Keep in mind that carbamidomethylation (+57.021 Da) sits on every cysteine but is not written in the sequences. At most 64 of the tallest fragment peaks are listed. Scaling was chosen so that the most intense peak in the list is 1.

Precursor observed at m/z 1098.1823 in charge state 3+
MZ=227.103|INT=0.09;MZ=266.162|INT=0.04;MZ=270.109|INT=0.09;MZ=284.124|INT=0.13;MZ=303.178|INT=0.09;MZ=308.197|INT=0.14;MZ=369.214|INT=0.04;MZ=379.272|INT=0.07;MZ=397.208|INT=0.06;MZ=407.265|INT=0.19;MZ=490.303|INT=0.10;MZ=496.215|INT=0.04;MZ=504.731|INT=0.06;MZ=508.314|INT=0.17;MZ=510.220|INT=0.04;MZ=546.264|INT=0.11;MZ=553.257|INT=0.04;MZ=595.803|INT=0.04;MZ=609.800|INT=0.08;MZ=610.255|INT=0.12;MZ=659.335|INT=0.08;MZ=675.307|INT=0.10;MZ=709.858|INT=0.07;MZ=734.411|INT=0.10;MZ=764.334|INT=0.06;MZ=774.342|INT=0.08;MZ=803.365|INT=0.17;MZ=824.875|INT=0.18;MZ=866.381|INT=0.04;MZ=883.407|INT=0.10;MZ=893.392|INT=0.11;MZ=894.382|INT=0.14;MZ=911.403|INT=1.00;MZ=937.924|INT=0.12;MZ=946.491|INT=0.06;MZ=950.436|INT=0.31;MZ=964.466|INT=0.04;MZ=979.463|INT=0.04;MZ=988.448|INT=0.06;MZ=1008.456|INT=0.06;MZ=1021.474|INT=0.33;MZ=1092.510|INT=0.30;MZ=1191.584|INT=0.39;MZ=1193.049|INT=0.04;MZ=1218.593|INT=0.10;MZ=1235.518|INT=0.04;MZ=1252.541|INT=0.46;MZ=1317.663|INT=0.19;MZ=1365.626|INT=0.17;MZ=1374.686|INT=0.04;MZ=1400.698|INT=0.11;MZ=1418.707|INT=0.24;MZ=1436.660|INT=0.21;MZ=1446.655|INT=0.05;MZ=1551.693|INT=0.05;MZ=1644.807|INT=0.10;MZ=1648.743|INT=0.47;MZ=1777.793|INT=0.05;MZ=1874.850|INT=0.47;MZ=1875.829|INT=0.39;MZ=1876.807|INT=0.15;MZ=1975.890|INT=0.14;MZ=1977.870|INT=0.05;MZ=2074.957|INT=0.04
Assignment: HKDDNPGFPPLVTPEPDALCAAFQENEQR
Confidence: secure
Competing matches: nothing close
Calculated mass: 3291.5255 Da
Error: -0.1 ppm
Share of listed intensity explained: 85%
Bonds covered: 23 of 28
Neutral mass: 3291.525 Da
Order not fixed by the main ion series: H1-K2, P6-G7, N26-E27, Q28-R29
Peaks accounted for: 911.403 b8; 1874.850 y16; 1648.743 y14; 1252.541 y10; 1191.584 y21^2; 1021.474 y8; 950.436 y7; 1092.510 y9; 1418.707 b13; 1436.660 y12; 407.265 internal PPLV; 1317.663 b12; 824.875 y14^2; 508.314 internal PPLVT; 803.365 y6; 1365.626 y11; 308.197 internal PPL; 1975.890 y17; 894.382 b8-NH3; 284.124 internal PDA; 937.924 y16^2; 610.255 b5; 893.392 b8-H2O; 546.264 y4; 1400.698 b13-H2O; 1218.593 b11; 1644.807 b15; 675.307 y5; 883.407 a8; 303.178 y2; 227.103 internal PE; 609.800 b11^2; 659.335 b12^2; 709.858 b13^2; 1008.456 b9; 764.334 b7; 988.448 y17^2; 397.208 internal PDAL; 504.731 b9^2; 1551.693 y13; 1777.793 y15; 496.215 b4; 553.257 b10^2; 510.220 internal PEPDA; 2074.957 y18; 266.162 b2; 1235.518 y10-NH3; 964.466 b18^2

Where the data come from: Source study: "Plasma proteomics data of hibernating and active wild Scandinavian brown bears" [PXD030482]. Taxon: Ursus arctos arctos. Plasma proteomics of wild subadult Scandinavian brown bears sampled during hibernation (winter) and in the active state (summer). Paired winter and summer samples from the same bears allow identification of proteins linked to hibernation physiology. Sample conditions: material: blood plasma (EDTA); extract: 50K MWCO filter permeate. Protein digestion was performed with trypsin. The mass spectrometer used was Q Exactive HF, with HCD as the fragmentation method.